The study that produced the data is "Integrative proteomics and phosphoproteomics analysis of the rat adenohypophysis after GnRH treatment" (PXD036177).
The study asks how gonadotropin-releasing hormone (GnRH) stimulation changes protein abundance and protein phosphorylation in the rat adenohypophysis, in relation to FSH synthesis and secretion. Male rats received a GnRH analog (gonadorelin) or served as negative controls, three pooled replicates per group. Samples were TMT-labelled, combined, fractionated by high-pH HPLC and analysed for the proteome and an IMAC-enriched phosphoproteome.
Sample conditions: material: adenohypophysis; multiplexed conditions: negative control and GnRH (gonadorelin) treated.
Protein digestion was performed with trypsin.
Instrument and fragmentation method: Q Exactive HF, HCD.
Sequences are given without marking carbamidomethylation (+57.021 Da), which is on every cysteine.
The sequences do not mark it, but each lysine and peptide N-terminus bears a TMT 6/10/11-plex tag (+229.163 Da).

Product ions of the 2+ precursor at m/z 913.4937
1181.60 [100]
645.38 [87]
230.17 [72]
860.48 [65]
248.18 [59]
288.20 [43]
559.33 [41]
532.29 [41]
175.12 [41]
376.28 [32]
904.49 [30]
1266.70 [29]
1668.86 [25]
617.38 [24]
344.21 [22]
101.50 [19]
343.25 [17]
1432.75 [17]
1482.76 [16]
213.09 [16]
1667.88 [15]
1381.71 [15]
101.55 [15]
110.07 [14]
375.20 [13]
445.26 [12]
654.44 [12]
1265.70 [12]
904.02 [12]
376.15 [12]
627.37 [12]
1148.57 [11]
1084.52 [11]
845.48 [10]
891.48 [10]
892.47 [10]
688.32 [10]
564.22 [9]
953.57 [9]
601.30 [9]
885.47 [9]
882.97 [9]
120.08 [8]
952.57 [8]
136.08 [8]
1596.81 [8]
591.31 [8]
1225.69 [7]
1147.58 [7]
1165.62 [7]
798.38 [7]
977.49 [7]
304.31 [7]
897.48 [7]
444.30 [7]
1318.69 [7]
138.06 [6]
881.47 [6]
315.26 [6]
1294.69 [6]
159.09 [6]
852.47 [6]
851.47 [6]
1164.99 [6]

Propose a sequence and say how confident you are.
1. NTSLPPLWSPEAER - highly likely, 90%

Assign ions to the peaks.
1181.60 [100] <y10+>
645.38 [87] <b4+>
230.17 [72] <whole tag>
860.48 [65] <none>
248.18 [59] <none>
288.20 [43] <none>
559.33 [41] <none>
532.29 [41] <b3+>
175.12 [41] <y1+>
376.28 [32] <none>
904.49 [30] <prec-H2O++>
1266.70 [29] <none>
1668.86 [25] <none>
617.38 [24] <a4+>
344.21 [22] <b1+>
101.50 [19] <none>
343.25 [17] <none>
1432.75 [17] <none>
1482.76 [16] <y13+>
213.09 [16] <none>
1667.88 [15] <none>
1381.71 [15] <y12+>
101.55 [15] <none>
110.07 [14] <none>
375.20 [13] <y3+>
445.26 [12] <b2+>
654.44 [12] <none>
1265.70 [12] <none>
904.02 [12] <none>
376.15 [12] <none>
627.37 [12] <b4-H2O+>
1148.57 [11] <none>
1084.52 [11] <none>
845.48 [10] <none>
891.48 [10] <none>
892.47 [10] <none>
688.32 [10] <y6+>
564.22 [9] <none>
953.57 [9] <b7+ M+1>
601.30 [9] <y5+>
885.47 [9] <none>
882.97 [9] <none>
120.08 [8] <none>
952.57 [8] <b7+>
136.08 [8] <none>
1596.81 [8] <none>
591.31 [8] <y10++>
1225.69 [7] <b9+>
1147.58 [7] <none>
1165.62 [7] <none>
798.38 [7] <none>
977.49 [7] <none>
304.31 [7] <none>
897.48 [7] <none>
444.30 [7] <none>
1318.69 [7] <none>
138.06 [6] <none>
881.47 [6] <none>
315.26 [6] <none>
1294.69 [6] <y11+>
159.09 [6] <Imm-W>
852.47 [6] <none>
851.47 [6] <none>
1164.99 [6] <none>